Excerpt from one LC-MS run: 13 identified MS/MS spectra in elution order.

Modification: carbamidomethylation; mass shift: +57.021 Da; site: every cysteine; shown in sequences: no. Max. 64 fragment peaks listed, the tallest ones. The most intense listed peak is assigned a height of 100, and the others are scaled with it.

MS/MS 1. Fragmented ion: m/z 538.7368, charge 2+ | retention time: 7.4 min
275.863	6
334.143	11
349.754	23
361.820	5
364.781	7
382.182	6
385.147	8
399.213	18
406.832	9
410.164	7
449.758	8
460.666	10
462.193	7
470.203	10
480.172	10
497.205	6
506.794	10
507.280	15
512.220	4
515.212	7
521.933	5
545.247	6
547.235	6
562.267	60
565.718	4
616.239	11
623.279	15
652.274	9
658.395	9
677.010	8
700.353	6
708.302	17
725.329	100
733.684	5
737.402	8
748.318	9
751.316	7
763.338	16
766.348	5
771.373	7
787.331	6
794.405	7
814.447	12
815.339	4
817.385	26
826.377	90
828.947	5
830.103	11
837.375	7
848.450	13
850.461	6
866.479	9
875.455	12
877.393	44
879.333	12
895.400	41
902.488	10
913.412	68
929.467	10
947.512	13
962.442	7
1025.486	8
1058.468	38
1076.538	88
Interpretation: YSTYYHSR - high
Modified residues: none | Molecular formula: C49H65N13O15 | Mass error: -12.3 ppm
Peak annotations:
- 334.143: b3-H2O
- 382.182: y3-NH3
- 399.213: y3
- 497.205: b4-H2O
- 515.212: b4
- 545.247: y4-NH3
- 562.267: y4
- 708.302: y5-NH3
- 725.329: y5
- 815.339: b6
- 826.377: y6
- 895.400: y7-H2O
- 913.412: y7

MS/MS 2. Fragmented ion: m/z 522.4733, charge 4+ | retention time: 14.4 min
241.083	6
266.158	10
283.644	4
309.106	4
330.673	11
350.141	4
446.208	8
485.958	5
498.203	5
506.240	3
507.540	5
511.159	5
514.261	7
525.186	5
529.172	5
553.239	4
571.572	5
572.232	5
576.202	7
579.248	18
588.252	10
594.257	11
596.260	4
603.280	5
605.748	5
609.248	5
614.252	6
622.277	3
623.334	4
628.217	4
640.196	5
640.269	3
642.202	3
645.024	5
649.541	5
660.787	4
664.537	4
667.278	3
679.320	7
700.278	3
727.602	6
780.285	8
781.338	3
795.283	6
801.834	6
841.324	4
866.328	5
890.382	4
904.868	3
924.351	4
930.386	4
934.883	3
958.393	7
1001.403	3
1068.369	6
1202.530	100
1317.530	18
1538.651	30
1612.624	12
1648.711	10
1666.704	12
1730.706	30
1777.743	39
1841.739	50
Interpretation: DLQEM[Oxidation]HDPSQDDEREAR - fairly high
Modified residues: oxidation on M5 | Molecular formula: C81H127N27O36S | Mass error: -0.8 ppm
Peak annotations:
- 266.158: y4++
- 330.673: y5++
- 529.172: int EM[Oxidation]HD
- 553.239: y9++
- 571.572: b14+++
- 890.382: y7
- 1202.530: y10
- 1666.704: y14-CH4SO
- 1730.706: y14
- 1841.739: b15

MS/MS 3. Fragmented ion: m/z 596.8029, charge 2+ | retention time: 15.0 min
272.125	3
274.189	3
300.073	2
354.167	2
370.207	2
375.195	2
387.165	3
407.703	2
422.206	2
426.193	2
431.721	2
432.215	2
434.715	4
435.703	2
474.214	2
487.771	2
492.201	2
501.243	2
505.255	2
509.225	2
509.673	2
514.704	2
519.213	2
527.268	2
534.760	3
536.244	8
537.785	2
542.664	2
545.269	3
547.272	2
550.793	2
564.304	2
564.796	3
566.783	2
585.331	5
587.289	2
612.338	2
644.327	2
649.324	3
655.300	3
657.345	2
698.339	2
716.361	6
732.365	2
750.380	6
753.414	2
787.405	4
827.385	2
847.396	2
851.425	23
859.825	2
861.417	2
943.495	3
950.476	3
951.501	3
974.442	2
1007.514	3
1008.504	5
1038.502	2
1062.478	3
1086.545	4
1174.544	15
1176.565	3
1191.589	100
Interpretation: ANGVTTLQGM[Oxidation]GK - fairly high
Modified residues: oxidation on M10 | Molecular formula: C48H85N15O18S | Mass error: -0.4 ppm
Peak annotations:
- 426.193: b5-NH3
- 519.213: y5-NH3
- 536.244: y5
- 564.796: precursor-CH4SO++
- 585.331: y6-CH4SO
- 649.324: y6
- 657.345: b7
- 732.365: y7-H2O
- 750.380: y7
- 851.425: y8
- 950.476: y9
- 1007.514: y10

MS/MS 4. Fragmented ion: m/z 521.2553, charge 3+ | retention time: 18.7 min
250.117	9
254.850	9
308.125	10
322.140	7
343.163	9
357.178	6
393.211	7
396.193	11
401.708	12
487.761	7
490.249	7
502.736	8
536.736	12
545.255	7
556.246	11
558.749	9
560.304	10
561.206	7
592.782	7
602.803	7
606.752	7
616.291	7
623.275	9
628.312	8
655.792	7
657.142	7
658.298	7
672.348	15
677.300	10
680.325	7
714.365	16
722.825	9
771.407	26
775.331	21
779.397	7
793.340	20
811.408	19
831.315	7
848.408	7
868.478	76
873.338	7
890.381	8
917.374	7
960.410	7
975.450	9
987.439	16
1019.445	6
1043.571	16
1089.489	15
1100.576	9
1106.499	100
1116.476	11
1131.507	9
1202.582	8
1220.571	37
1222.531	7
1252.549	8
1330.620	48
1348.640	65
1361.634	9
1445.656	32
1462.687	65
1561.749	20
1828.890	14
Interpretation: VNEINYDRPENAK - fairly high
Modified residues: none | Molecular formula: C66H104N20O24 | Mass error: -5.9 ppm
Peak annotations:
- 343.163: b3
- 357.178: int NEI
- 502.736: b8++
- 545.255: y9-NH3++
- 811.408: y7-H2O
- 975.450: y8-NH3
- 987.439: b8-NH3
- 1089.489: y9-NH3
- 1202.582: y10-NH3
- 1330.620: y11-H2O
- 1348.640: y11
- 1445.656: y12-NH3
- 1462.687: y12

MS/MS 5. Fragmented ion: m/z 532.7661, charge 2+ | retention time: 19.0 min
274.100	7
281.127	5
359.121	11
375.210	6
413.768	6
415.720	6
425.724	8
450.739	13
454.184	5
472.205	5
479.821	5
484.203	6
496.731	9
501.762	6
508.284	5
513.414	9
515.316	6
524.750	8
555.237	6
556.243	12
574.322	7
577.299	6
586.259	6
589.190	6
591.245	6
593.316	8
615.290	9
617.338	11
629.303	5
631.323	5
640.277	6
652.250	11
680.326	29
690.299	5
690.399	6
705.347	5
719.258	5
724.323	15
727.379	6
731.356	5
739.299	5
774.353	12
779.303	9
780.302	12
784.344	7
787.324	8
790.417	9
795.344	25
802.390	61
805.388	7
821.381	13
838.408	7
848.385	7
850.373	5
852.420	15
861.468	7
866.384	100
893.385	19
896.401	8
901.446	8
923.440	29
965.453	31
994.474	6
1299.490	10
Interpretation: VVADGDLTM[Oxidation]K - high
Modified residues: oxidation on M9 | Molecular formula: C44H77N11O17S | Mass error: -4.0 ppm
Peak annotations:
- 508.284: y4
- 680.326: y6
- 731.356: y7-CH4SO
- 795.344: y7
- 802.390: y8-CH4SO
- 848.385: y8-H2O
- 866.384: y8
- 965.453: y9

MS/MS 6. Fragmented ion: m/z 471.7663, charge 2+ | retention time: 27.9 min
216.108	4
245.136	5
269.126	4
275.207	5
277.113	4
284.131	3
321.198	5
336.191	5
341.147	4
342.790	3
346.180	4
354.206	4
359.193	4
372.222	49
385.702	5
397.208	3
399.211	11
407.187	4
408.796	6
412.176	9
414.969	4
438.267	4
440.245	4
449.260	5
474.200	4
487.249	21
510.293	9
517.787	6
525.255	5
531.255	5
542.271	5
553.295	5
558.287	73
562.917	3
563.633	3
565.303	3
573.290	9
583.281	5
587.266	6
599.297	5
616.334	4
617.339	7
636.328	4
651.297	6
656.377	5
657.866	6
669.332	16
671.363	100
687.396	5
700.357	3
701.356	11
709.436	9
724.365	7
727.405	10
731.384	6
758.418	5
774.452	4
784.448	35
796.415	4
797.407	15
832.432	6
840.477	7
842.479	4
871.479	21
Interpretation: ASILADPAGK - high
Modified residues: none | Molecular formula: C41H71N11O14 | Mass error: -0.2 ppm
Peak annotations:
- 336.191: y7++
- 372.222: y4
- 397.208: int LADP
- 438.267: b5-H2O
- 487.249: y5
- 553.295: b6-H2O
- 558.287: y6
- 671.363: y7
- 784.448: y8
- 796.415: b9
- 871.479: y9

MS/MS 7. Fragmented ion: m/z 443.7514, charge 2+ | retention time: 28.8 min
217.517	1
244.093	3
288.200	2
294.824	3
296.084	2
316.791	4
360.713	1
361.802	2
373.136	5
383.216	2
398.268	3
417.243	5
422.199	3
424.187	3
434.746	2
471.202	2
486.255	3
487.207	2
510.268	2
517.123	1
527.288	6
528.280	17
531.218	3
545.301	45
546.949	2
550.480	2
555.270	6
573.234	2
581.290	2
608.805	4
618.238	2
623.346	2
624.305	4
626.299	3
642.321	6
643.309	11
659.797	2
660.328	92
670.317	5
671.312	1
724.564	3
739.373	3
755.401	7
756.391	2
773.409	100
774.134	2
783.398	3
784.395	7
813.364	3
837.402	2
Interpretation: ILDQELR - high
Modified residues: none | Molecular formula: C38H67N11O13 | Mass error: -4.2 ppm
Peak annotations:
- 244.093: int DQ
- 288.200: y2
- 373.136: int DQE
- 417.243: y3
- 434.746: precursor-H2O++
- 527.288: y4-H2O
- 528.280: y4-NH3
- 545.301: y4
- 581.290: b5-H2O
- 642.321: y5-H2O
- 660.328: y5
- 755.401: y6-H2O
- 756.391: y6-NH3
- 773.409: y6

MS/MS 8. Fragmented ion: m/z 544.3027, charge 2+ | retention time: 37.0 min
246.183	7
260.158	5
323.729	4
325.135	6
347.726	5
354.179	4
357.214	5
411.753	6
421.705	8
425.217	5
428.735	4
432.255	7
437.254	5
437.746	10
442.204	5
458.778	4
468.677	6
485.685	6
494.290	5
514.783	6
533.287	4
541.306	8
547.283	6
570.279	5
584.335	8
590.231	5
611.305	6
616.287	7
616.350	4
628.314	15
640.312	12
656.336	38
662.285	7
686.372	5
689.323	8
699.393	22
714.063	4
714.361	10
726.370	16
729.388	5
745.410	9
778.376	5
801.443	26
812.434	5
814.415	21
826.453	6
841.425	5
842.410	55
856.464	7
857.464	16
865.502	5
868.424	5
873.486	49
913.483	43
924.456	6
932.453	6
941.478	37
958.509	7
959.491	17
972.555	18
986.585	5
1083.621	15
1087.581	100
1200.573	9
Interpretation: DVAVRDWVK - high
Modified residues: none | Molecular formula: C49H78N14O14 | Mass error: +7.9 ppm
Peak annotations:
- 246.183: y2
- 421.705: b7++
- 428.735: y7-NH3++
- 432.255: y3
- 437.254: y7++
- 541.306: b5
- 547.283: y4
- 656.336: b6
- 814.415: a7
- 842.410: b7
- 856.464: y7-NH3
- 873.486: y7
- 913.483: a8
- 924.456: b8-NH3
- 941.478: b8
- 972.555: y8
- 1087.581: precursor

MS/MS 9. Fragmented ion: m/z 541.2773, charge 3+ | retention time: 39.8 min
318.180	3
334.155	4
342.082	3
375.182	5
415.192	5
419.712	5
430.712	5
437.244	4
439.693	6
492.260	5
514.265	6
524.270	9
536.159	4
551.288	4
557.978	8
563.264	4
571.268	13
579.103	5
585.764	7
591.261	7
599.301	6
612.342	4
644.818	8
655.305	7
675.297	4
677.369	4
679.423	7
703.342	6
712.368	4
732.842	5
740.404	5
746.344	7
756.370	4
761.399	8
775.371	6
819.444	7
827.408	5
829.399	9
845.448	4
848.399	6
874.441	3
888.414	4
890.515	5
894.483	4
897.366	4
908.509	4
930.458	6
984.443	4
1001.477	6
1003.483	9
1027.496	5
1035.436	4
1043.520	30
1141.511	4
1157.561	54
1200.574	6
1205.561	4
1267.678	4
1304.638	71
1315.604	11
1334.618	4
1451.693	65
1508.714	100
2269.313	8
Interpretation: IGFFNPTARGQEER - fairly high
Modified residues: none | Molecular formula: C71H108N22O22 | Mass error: +5.7 ppm
Peak annotations:
- 318.180: b3
- 415.192: y3-H2O
- 746.344: y13-NH3++
- 756.370: y6-H2O
- 827.408: y7-H2O
- 1043.520: y9
- 1157.561: y10
- 1304.638: y11
- 1451.693: y12
- 1508.714: y13

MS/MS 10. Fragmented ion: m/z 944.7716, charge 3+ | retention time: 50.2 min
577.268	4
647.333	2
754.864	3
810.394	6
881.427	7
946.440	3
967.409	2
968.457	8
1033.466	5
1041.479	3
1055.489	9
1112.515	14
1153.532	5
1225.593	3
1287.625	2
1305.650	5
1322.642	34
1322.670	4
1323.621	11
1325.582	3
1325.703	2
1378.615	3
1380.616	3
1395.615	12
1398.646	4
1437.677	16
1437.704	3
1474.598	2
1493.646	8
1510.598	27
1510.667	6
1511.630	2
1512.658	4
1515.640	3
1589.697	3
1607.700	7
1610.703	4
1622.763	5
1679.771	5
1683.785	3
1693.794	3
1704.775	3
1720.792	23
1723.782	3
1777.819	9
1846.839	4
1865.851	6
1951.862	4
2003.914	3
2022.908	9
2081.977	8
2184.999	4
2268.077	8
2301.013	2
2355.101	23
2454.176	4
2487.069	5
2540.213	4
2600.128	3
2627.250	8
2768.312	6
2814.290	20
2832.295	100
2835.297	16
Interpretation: GM[Oxidation]SSVSSVRM[Oxidation]VGNADPIGSSAYNDALSK - high
Modified residues: oxidation on M2 and oxidation on M10 | Molecular formula: C115H190N34O45S2 | Mass error: -4.8 ppm
Peak annotations:
- 577.268: b11++
- 647.333: y6
- 754.864: y15++
- 810.394: y7
- 881.427: y8
- 968.457: y9
- 1041.479: y20++
- 1055.489: y10
- 1112.515: y11
- 1153.532: b11
- 1225.593: y12
- 1305.650: y13-NH3
- 1322.670: y13
- 1378.615: b14-NH3
- 1395.615: b14
- 1437.677: y14
- 1493.646: b15-NH3
- 1510.667: b15
- 1589.697: b16-H2O
- 1607.700: b16
- 1622.763: y16
- 1679.771: y17
- 1720.792: b17
- 1777.819: b18
- 1846.839: b19-H2O
- 1951.862: b20
- 2022.908: b21
- 2081.977: y20
- 2268.077: y22
- 2355.101: y23
- 2454.176: y24
- 2832.295: precursor

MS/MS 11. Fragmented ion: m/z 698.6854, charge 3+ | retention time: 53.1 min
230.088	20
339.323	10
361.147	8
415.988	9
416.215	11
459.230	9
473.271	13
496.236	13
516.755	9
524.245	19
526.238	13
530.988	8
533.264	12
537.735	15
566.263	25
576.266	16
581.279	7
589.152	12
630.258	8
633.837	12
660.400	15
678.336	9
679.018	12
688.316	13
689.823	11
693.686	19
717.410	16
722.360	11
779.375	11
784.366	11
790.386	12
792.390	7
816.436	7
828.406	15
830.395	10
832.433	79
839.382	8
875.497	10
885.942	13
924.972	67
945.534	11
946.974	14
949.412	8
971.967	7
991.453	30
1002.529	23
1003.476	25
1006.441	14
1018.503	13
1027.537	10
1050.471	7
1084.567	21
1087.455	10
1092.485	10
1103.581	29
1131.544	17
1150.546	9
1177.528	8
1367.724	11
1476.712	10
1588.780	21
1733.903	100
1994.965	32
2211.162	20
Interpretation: VM[Oxidation]NPDRVYTGIDGSDVVLK - high
Modified residues: oxidation on M2 | Molecular formula: C90H148N24O31S | Mass error: -5.7 ppm
Peak annotations:
- 361.147: b3
- 473.271: y9++
- 496.236: b8++
- 566.263: b10-H2O++
- 633.837: y12++
- 660.400: y6
- 717.410: y7
- 828.406: b7
- 832.433: y8
- 945.534: y9
- 991.453: b8
- 1002.529: y10
- 1103.581: y11
- 1131.544: b10-H2O
- 1733.903: y16
- 1994.965: y18

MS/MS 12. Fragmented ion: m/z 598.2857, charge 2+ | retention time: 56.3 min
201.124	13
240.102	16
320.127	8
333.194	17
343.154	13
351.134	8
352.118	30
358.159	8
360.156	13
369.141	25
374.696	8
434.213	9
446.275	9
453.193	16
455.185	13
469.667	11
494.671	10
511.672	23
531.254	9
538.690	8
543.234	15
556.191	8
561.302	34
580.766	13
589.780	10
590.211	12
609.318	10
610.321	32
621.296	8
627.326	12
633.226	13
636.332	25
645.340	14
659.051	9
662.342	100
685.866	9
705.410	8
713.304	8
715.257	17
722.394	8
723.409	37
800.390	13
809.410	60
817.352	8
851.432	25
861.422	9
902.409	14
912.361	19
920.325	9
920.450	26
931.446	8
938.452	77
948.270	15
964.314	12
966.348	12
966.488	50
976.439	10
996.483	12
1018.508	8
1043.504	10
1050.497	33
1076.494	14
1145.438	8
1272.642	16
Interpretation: EQEFTDIWK - high
Modified residues: none | Molecular formula: C55H78N12O18 | Mass error: +1.0 ppm
Peak annotations:
- 240.102: b2-H2O
- 333.194: y2
- 369.141: b3-H2O
- 446.275: y3
- 561.302: y4
- 589.780: precursor-NH3++
- 662.342: y5
- 809.410: y6
- 920.450: y7-H2O
- 938.452: y7

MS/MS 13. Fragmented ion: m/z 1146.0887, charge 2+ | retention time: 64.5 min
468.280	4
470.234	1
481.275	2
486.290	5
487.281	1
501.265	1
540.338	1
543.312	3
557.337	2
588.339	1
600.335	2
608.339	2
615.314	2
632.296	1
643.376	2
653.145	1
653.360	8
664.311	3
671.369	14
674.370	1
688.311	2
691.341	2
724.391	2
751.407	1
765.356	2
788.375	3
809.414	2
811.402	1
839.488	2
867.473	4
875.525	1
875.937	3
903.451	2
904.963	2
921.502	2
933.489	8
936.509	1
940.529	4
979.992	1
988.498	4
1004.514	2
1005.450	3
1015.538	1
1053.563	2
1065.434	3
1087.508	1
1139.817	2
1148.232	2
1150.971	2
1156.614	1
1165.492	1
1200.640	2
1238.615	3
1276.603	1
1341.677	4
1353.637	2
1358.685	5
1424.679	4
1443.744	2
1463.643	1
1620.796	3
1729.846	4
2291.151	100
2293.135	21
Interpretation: TTIAVGQPVADFSAPATSETTVK - fairly high
Modified residues: none | Molecular formula: C100H163N25O36 | Mass error: -2.8 ppm
Peak annotations:
- 468.280: b5-H2O
- 486.290: b5
- 543.312: b6
- 643.376: a7
- 653.360: b7-H2O
- 671.369: b7
- 751.407: b8-NH3
- 903.451: y18++
- 921.502: b10-NH3
- 933.489: y9
- 979.992: y20-NH3++
- 988.498: y20++
- 1004.514: y10
- 1053.563: b11
- 1200.640: b12
- 1238.615: y12
- 1341.677: b14-NH3
- 1353.637: y13
- 1358.685: b14
- 1424.679: y14
- 1620.796: y16

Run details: Proteins were subjected to digestion with trypsin. The peptides were measured on timsTOF Pro.